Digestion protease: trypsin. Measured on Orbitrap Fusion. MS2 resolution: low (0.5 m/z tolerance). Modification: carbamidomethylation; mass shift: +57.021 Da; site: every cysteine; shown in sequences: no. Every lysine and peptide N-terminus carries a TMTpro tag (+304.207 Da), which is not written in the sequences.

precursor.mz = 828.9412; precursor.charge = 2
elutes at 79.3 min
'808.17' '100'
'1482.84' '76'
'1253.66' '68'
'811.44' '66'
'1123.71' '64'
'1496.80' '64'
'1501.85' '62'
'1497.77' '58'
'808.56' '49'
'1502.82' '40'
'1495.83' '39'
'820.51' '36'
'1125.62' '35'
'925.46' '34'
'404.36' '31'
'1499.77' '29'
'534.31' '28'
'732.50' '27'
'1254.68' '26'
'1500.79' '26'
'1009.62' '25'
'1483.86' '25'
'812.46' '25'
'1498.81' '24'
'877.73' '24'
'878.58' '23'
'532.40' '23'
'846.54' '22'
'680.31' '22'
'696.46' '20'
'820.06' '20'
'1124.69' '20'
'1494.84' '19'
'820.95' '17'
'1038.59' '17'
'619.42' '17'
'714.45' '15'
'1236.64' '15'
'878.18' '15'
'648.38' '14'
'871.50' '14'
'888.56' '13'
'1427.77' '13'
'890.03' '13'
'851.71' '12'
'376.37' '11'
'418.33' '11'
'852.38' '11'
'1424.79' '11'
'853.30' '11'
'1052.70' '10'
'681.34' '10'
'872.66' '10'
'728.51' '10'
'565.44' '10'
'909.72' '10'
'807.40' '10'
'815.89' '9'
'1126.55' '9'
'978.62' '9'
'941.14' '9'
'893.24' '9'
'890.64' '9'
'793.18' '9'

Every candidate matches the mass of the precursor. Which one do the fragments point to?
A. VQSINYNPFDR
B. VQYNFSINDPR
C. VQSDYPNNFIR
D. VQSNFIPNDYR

VQSINYNPFDR, candidate A. Matched b and y ion counts: 15 for A, 5 for B, 7 for C and 7 for D.

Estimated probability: 99%
Peaks accounted for:
* 1482.84 = b(10)+
* 1253.66 = y(10)+
* 811.44 = y(6)+
* 1123.71 = b(7)+
* 1125.62 = y(9)+
* 925.46 = y(7)+
* 404.36 = b(1)+
* 534.31 = y(4)+
* 732.50 = b(4)+
* 1254.68 = y(10)+ isotope
* 1009.62 = b(6)+
* 1483.86 = b(10)+ isotope
* 812.46 = y(6)+ isotope
* 532.40 = b(2)+
* 846.54 = b(5)+
* 820.06 = parent-H2O++
* 1124.69 = b(7)+ isotope
* 1038.59 = y(8)+
* 619.42 = b(3)+
* 714.45 = b(4)-H2O+
* 1236.64 = y(10)-NH3+
* 648.38 = y(5)+
* 376.37 = a(1)+
* 1126.55 = y(9)+ isotope